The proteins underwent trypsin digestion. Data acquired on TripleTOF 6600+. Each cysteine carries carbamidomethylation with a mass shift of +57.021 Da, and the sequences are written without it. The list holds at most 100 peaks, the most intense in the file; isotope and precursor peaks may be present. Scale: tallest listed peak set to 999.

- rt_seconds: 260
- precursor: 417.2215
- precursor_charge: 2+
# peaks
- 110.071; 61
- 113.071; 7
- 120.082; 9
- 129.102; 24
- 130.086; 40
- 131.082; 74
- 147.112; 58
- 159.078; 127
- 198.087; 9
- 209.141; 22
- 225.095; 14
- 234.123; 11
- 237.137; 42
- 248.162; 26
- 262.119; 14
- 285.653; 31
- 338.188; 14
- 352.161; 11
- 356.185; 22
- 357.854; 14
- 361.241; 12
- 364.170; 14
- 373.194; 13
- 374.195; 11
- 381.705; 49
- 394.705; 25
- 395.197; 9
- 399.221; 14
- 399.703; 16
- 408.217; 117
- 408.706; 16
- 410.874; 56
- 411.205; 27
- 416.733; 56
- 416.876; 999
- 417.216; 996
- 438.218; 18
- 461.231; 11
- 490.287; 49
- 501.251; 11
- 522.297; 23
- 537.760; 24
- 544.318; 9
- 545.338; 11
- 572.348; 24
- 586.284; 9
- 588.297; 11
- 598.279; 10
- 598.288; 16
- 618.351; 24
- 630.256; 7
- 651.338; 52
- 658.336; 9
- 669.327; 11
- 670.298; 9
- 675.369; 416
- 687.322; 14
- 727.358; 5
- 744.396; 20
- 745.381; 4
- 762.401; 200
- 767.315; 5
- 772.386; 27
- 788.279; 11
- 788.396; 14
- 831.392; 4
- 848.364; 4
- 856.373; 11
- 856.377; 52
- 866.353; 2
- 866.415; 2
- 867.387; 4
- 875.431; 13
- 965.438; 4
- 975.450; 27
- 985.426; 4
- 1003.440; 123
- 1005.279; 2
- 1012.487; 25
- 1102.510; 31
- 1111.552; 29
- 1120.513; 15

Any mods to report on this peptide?
None.

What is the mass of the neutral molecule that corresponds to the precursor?
Evaluating 2 × (m/z − 1.00728) gives 832.428 Da.

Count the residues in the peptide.
8 residues.

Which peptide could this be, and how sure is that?
  ASGQELTK | 99%

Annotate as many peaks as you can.
y1+ = 147.112, y2+ = 248.162, y3+ = 361.241, y4+ = 490.287, y5+ = 618.351, y6+ = 675.369, y6++ = 338.188, y7+ = 762.401, y7++ = 381.705, b2+ = 159.078, b6+ = 586.284, b7+ = 687.322, y1-H2O+ = 129.102, y1-NH3+ = 130.086, y4-NH3++ = 237.137, y6-NH3+ = 658.336, y7-H2O+ = 744.396, y7-NH3+ = 745.381, y7-NH3++ = 373.194, b3-H2O+ = 198.087, b7-H2O+ = 669.327, b7-NH3+ = 670.298, a2+ = 131.082, prec-H2O++ = 408.217, prec-NH3++ = 408.706